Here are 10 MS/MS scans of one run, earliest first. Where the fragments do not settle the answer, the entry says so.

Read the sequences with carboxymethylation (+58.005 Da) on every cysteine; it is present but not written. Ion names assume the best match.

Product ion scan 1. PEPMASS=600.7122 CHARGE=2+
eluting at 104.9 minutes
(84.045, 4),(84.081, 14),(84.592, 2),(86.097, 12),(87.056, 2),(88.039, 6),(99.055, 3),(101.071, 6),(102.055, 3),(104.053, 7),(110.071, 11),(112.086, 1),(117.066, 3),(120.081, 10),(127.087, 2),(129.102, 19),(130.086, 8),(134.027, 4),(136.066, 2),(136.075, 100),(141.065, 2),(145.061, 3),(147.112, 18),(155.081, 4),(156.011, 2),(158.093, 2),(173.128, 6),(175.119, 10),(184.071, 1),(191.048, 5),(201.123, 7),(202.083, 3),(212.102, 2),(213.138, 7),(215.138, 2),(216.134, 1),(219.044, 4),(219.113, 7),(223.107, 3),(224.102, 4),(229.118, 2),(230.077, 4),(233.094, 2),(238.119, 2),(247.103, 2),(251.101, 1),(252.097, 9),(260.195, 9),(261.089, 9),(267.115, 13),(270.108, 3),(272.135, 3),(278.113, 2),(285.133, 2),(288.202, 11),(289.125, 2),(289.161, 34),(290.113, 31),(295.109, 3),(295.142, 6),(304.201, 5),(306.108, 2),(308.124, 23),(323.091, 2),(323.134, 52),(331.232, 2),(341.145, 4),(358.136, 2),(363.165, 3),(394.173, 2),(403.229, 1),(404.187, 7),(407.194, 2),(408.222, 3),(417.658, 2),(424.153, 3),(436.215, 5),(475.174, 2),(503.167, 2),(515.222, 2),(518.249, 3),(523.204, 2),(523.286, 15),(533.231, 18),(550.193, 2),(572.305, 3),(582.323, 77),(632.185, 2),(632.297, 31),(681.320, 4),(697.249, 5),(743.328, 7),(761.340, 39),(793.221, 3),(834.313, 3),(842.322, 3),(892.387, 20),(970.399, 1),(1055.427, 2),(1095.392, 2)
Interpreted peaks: E-H2O immonium at 84.045; K-NH3 immonium at 84.081; E immonium at 102.055; H immonium at 110.071; F immonium at 120.081; y1-H2O+ at 129.102; y1-NH3+ at 130.086; y1+ at 147.112; a2+ at 191.048; b2+ at 219.044; y2+ at 308.124; y3+ at 407.194; y6++ at 417.658; a4+ at 475.174; b4+ at 503.167; y5+ at 697.249; b6+ at 793.221; y6+ at 834.313
Peptide candidates:
#1 GCFHCEVCK via the M+1 peak	0.80

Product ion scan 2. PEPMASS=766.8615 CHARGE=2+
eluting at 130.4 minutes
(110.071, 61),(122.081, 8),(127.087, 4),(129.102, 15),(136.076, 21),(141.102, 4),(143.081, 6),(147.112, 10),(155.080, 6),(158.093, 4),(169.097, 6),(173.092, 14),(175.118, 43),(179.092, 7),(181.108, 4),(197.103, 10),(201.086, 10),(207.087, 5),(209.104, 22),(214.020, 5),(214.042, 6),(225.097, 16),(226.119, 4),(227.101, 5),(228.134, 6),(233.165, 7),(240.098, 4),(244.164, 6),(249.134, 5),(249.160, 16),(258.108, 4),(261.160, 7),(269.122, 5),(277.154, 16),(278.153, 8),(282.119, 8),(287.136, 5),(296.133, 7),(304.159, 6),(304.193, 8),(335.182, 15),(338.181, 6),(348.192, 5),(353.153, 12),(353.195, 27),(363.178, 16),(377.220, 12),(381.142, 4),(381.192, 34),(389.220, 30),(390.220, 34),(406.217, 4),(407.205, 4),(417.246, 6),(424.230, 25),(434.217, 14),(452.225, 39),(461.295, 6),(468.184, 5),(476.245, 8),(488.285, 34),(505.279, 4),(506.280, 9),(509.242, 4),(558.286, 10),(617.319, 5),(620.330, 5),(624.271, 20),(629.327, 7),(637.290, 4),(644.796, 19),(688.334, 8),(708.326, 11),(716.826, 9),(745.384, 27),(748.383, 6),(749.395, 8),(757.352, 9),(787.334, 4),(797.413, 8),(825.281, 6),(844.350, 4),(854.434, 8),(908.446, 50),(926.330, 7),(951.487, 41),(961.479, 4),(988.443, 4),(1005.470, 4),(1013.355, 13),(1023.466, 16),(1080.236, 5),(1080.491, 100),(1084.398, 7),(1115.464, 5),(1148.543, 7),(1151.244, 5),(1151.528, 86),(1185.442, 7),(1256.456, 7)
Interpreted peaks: H immonium at 110.071; a2+ at 129.102; Y immonium at 136.076; y1-NH3+ at 158.093; int AE-CO at 173.092; y1+ at 175.118; int HA-CO at 181.108; int SH-CO at 197.103; int AE at 201.086; int SH-H2O at 207.087; int HA at 209.104; int SH at 225.097; b3-H2O+ at 226.119; int GAE-H2O at 240.098; int GAE at 258.108; int GSH at 282.119; y2-NH3+ at 287.136; int SHA at 296.133; y2+ at 304.159; int GSHA at 353.153; b4-H2O+ at 363.178; b4+ at 381.192; y3+ at 417.246; a5+ at 424.230; b5-H2O+ at 434.217; b5+ at 452.225; y4+ at 488.285; b6+ at 509.242; y5+ at 617.319; b7+ at 624.271; y12++ at 644.796; y14-NH3++ at 708.326; y14++ at 716.826; y7+ at 745.384; parent-H2O++ at 757.352; b8+ at 787.334; b9+ at 844.350; y8+ at 908.446; y9-H2O+ at 1005.470; y9+ at 1023.466; y10+ at 1080.491; b12+ at 1115.464; y11+ at 1151.528
Peptide candidates:
#1 VGSHAGDYGAEALER via the M+1 peak	0.99
Modified residues: none

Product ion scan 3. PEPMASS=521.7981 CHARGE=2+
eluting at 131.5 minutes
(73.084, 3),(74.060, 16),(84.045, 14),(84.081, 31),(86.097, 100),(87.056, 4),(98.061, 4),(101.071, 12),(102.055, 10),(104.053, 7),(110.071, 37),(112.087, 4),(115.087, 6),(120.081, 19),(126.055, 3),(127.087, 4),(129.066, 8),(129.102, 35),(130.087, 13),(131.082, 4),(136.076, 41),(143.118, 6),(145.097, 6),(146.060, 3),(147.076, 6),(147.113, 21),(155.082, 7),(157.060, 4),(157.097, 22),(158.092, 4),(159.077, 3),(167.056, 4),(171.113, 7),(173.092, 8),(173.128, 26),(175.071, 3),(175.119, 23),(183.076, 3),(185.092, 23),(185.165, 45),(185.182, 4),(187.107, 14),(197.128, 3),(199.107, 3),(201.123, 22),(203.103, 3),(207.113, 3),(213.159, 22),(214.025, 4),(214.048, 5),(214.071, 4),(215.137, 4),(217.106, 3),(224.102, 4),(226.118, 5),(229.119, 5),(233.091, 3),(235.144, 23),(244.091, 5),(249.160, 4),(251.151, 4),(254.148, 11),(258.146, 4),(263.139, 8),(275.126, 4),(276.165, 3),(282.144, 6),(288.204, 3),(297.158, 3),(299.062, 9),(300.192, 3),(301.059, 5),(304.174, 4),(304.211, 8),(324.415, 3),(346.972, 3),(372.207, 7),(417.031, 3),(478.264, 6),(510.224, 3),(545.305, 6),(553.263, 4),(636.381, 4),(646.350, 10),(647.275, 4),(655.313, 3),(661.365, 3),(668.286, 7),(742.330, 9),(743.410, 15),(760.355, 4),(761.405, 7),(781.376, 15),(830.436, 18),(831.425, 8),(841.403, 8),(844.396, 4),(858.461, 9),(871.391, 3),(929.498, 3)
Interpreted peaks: T immonium at 74.060; E-H2O immonium at 84.045; L/I immonium at 86.097; Q immonium at 101.071; E immonium at 102.055; R-NH3 immonium at 112.087; y1-NH3+ at 158.092; y1+ at 175.119; a2+ at 185.165; b2+ at 213.159; b3+ at 300.192; y6++ at 372.207; y4+ at 545.305; y5+ at 646.350; y6+ at 743.410; y7+ at 830.436; y8+ at 929.498
Peptide candidates:
#1 LVSPTEIQR	0.80

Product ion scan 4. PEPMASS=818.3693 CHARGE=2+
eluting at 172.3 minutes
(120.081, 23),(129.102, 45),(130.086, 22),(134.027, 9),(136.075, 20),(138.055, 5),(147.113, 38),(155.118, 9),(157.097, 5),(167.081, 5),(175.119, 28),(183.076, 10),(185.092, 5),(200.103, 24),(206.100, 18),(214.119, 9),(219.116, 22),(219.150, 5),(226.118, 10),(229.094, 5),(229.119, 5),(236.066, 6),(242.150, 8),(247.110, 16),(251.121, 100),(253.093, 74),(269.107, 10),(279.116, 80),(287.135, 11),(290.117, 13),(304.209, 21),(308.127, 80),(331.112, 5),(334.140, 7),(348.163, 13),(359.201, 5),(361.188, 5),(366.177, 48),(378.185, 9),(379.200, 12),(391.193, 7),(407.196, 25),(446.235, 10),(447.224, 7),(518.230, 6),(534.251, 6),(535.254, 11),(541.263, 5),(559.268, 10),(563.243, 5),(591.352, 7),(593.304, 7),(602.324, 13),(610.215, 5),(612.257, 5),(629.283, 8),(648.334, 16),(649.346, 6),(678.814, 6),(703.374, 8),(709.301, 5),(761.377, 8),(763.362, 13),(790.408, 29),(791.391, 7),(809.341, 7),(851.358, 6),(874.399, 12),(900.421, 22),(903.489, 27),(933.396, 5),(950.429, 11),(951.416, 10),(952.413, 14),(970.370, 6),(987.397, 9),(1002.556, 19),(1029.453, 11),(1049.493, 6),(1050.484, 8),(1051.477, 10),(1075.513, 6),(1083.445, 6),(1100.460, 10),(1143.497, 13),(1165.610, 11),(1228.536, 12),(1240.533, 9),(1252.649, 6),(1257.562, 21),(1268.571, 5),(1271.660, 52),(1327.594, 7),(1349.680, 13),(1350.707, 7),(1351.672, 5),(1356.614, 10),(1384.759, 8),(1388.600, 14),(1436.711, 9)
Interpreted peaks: F immonium at 120.081; y1-H2O+ at 129.102; y1-NH3+ at 130.086; y1+ at 147.113; a2+ at 251.121; b2+ at 279.116; y2-H2O+ at 290.117; y2+ at 308.127; int FVN at 361.188; int HDL at 366.177; b3+ at 378.185; y3+ at 407.196; y4-NH3+ at 518.230; y4+ at 535.254; y9-H2O++ at 563.243; y10++ at 629.283; y5+ at 648.334; y11++ at 678.814; y6+ at 763.362; parent-NH3++ at 809.341; y7+ at 900.421; b8-NH3+ at 970.370; b8+ at 987.397; y8+ at 1029.453; b9-NH3+ at 1083.445; y9+ at 1143.497; b10+ at 1228.536; y10-NH3+ at 1240.533; y10+ at 1257.562; b11+ at 1327.594; y11+ at 1356.614
Peptide candidates:
#1 MFVNNEHDLQVCK via the M+1 peak	0.99
Modified residues: only the fixed ones

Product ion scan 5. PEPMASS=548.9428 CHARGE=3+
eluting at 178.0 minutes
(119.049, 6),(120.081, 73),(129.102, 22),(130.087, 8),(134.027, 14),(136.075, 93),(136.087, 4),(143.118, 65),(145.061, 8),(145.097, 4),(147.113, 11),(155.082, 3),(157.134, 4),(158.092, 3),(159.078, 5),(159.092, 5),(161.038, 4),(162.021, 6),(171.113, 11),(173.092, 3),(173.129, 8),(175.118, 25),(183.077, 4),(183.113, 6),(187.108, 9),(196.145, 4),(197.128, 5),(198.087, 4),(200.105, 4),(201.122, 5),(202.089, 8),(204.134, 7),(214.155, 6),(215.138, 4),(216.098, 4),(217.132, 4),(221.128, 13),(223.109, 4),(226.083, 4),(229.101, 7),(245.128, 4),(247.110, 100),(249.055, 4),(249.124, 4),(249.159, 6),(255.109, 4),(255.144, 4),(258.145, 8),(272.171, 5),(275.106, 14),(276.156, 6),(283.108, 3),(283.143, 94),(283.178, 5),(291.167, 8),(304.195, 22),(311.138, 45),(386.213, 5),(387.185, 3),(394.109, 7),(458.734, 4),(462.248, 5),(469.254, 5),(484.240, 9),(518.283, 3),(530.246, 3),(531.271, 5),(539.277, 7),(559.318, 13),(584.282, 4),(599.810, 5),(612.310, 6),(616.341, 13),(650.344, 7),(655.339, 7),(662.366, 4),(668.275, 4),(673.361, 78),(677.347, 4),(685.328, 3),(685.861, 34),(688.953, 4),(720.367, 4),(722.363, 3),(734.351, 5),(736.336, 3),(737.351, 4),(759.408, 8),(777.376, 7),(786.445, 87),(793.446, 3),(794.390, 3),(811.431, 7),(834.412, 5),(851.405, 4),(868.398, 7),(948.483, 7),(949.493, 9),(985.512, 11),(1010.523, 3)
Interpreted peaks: a1+ at 134.027; y1-NH3+ at 158.092; W immonium at 159.092; y1+ at 175.118; a2+ at 247.110; b2+ at 275.106; y3+ at 462.248; y10++ at 599.810; y11++ at 650.344; y5+ at 662.366; y12-NH3++ at 677.347; y12++ at 685.861; y6+ at 759.408; b8-H2O+ at 868.398; y8+ at 985.512
Peptide candidates:
#1 CIATGRPEPTVTWR	0.85
Modified residues: only the fixed ones
Precursor mass error: -1.5 ppm

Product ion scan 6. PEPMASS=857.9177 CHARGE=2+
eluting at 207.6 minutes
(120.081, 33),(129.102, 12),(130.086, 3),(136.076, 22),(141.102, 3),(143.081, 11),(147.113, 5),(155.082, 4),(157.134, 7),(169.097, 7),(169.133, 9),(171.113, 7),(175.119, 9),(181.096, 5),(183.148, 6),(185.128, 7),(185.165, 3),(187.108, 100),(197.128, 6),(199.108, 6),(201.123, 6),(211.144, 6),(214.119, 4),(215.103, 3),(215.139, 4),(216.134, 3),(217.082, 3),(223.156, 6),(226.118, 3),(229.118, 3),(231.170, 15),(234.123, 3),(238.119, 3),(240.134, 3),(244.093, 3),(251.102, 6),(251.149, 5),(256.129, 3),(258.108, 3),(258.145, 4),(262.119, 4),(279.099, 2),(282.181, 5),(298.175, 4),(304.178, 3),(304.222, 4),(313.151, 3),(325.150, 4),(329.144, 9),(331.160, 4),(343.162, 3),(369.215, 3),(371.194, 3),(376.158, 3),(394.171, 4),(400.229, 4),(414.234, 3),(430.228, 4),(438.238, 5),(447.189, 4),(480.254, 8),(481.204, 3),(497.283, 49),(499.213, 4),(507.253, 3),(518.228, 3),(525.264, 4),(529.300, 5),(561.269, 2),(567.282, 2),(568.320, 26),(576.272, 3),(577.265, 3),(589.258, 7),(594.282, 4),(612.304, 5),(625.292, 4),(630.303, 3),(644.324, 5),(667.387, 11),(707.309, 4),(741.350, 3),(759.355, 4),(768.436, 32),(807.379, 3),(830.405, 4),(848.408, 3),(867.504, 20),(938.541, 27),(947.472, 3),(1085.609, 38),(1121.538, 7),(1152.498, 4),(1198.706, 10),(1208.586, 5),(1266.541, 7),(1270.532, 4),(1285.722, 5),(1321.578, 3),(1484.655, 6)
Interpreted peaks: F immonium at 120.081; Y immonium at 136.076; b2-NH3+ at 199.108; b2+ at 216.134; y2+ at 231.170; b3-H2O+ at 313.151; b3+ at 331.160; b4+ at 430.228; b5+ at 529.300; b6+ at 644.324; b12++ at 707.309; b7+ at 807.379; b10+ at 1152.498; b11+ at 1266.541; b13+ at 1484.655
Peptide candidates:
#1 SKDVVDYSEENFAIV	0.90
Modified residues: none
Precursor mass error: +6.5 ppm

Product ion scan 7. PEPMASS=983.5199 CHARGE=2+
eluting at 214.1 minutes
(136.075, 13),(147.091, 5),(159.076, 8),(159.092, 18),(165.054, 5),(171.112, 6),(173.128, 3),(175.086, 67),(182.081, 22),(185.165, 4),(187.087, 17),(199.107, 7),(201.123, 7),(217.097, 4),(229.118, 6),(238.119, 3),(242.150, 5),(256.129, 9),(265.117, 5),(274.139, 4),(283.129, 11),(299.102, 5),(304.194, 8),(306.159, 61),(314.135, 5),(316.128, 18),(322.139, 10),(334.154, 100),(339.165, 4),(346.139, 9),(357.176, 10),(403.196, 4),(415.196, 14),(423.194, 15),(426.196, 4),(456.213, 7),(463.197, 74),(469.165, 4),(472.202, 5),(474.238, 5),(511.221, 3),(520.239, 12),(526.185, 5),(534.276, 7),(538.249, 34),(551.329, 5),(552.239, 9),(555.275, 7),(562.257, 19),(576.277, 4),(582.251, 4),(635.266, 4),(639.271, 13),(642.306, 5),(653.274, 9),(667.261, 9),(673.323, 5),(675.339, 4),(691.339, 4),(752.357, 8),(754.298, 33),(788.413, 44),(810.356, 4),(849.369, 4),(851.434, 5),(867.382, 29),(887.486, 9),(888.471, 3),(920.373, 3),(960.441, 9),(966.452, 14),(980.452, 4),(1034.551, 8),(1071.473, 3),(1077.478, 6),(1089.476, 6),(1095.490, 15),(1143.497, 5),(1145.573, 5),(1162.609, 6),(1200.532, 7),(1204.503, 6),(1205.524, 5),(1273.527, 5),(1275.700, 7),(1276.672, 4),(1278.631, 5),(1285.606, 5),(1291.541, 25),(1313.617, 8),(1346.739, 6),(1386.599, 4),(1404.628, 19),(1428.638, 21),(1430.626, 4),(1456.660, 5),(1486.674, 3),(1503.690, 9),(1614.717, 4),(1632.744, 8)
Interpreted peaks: b3-H2O+ at 256.129; b3+ at 274.139; b4-H2O+ at 403.196; b5-H2O+ at 474.238; b7-H2O+ at 673.323; b7+ at 691.339; y7+ at 788.413; y8+ at 887.486; y16-H2O++ at 888.471; y9+ at 1034.551; y10-NH3+ at 1145.573; y10+ at 1162.609; y11+ at 1275.700; y12+ at 1346.739
Peptide candidates:
#1 TATFAQALQFVPETQVSK	0.90
Modified residues: none
Precursor mass error: +2.3 ppm

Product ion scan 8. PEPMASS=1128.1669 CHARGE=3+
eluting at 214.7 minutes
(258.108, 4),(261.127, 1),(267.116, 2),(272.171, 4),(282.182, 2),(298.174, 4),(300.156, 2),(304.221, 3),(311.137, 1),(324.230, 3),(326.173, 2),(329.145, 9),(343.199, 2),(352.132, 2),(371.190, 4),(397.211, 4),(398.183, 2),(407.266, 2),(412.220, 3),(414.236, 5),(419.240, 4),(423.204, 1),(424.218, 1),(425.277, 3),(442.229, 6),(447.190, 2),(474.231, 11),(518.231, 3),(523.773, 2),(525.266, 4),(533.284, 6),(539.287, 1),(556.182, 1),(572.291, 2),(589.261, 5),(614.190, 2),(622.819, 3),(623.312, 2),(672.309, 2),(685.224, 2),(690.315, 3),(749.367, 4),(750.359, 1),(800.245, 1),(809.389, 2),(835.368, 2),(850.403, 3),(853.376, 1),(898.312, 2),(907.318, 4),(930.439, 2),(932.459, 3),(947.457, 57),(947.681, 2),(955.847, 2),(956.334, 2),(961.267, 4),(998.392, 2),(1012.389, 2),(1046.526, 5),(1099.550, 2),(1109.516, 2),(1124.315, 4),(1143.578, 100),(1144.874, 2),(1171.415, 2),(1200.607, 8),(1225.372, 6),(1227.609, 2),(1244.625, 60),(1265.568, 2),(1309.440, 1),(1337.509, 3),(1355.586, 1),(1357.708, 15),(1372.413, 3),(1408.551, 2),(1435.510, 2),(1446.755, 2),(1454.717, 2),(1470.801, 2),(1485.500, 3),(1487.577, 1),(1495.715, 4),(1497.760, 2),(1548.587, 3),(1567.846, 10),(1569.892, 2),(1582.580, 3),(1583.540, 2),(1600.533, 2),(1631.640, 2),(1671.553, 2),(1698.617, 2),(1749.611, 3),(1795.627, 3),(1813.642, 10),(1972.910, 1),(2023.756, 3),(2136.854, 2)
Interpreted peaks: int AAD at 258.108; int LM(+15.99) at 261.127; int TPV at 298.174; int ADL at 300.156; b4-H2O+ at 311.137; int PLI at 324.230; int DPL at 326.173; b4+ at 329.145; int AADL at 371.190; a5+ at 414.236; y3+ at 419.240; b5-H2O+ at 424.218; int PLIT at 425.277; b5+ at 442.229; int ADLM(+15.99) at 447.190; y8++ at 474.231; y9++ at 523.773; b6-CH4SO+ at 525.266; y4+ at 533.284; y10++ at 572.291; b6+ at 589.261; y11++ at 622.819; b7-H2O+ at 672.309; b7+ at 690.315; y6+ at 749.367; b8-H2O+ at 835.368; y7+ at 850.403; b8+ at 853.376; b16-H2O++ at 898.312; b16++ at 907.318; y8-NH3+ at 930.439; y8+ at 947.457; b17++ at 955.847; b18++ at 1012.389; y9+ at 1046.526; y10+ at 1143.578; y11-NH3+ at 1227.609; y11+ at 1244.625; b12+ at 1337.509; y12+ at 1357.708; b13+ at 1408.551; y13+ at 1470.801; y14+ at 1567.846; b15+ at 1698.617; b16-H2O+ at 1795.627; b16+ at 1813.642; y17+ at 1972.910; b18+ at 2023.756; b19+ at 2136.854
Peptide candidates:
#1 AAADLM(+15.99)TYCDAHACEDPLITPVPTSENPFR via the M+2 peak	0.98
Modified residues: oxidation on M6

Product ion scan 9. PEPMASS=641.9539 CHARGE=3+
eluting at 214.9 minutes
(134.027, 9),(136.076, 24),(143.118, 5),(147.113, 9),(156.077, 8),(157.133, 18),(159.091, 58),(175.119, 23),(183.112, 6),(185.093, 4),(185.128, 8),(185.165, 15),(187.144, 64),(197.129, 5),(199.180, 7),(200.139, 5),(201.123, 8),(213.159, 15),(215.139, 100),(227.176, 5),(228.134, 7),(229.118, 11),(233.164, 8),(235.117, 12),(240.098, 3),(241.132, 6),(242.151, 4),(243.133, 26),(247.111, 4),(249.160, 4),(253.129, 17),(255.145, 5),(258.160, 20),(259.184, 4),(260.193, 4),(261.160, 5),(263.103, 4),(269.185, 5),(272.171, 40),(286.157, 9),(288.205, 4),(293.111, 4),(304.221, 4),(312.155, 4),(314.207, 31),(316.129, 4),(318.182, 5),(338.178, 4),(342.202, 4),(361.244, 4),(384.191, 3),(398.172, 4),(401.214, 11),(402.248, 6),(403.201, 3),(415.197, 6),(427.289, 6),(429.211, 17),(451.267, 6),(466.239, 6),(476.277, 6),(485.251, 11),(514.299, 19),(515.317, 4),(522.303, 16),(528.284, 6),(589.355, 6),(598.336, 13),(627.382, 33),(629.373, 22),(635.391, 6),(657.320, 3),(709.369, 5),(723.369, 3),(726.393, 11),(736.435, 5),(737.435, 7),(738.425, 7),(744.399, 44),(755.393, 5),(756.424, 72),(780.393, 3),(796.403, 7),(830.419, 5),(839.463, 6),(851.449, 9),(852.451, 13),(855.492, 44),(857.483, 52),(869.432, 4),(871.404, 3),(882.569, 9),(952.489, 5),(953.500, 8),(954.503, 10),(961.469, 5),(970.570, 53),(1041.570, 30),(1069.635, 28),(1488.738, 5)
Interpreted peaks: Y immonium at 136.076; y1+ at 175.119; b2-NH3+ at 240.098; y2+ at 338.178; y3+ at 485.251; y4+ at 598.336; y5-NH3+ at 709.369; y5+ at 726.393; y7+ at 954.503
Peptide candidates:
#1 QQYEQCMDLQLFYR via the M+1 peak	0.90
Modified residues: only the fixed ones

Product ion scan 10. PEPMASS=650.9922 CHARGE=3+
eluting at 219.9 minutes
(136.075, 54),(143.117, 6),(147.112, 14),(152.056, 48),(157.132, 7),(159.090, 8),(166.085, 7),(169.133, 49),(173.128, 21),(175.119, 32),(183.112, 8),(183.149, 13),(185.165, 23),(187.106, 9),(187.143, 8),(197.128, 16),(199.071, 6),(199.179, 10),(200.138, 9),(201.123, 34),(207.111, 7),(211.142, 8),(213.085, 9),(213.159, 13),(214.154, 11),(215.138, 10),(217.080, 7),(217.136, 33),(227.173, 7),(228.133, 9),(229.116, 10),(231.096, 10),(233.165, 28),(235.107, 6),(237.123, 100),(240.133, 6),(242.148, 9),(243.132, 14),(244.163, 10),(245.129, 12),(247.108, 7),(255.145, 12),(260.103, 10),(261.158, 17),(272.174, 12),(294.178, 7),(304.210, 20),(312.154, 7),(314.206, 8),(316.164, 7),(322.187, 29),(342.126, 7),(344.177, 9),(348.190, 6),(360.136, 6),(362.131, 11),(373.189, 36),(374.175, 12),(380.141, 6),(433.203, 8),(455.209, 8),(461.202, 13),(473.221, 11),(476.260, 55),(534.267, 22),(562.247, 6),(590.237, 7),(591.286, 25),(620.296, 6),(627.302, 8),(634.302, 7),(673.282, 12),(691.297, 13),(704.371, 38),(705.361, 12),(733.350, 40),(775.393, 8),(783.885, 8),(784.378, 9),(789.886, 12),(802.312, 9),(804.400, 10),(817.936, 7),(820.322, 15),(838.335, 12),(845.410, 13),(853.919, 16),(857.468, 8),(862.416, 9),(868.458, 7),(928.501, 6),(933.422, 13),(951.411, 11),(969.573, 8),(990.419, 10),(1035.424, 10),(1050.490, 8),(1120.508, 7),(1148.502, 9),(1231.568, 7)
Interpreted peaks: y1+ at 175.119; a2+ at 217.136; b2+ at 245.129; y2-NH3+ at 255.145; y2+ at 272.174; y6-NH3++ at 344.177; b3+ at 373.189; int IDGF at 433.203; y4+ at 476.260; y5+ at 591.286; y11++ at 627.302; y6+ at 704.371; y13++ at 733.350; y14++ at 789.886; y15-NH3++ at 845.410; y15++ at 853.919; b9+ at 1035.424
Peptide candidates:
#1 LMQIPDEEGIVIDGFPR and a sodium ion in place of a proton (+21.982 Da), position not fixed by the fragments	0.90

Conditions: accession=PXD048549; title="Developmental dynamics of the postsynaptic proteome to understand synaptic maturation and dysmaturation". Species listed for the study: Callithrix jacchus and Mus musculus. Conditions of this sample: health: normal; time: adult; extract: postsynaptic density fraction. Proteins were subjected to digestion with trypsin. Spectra were acquired by HCD fragmentation; the instrument was Q Exactive HF-X.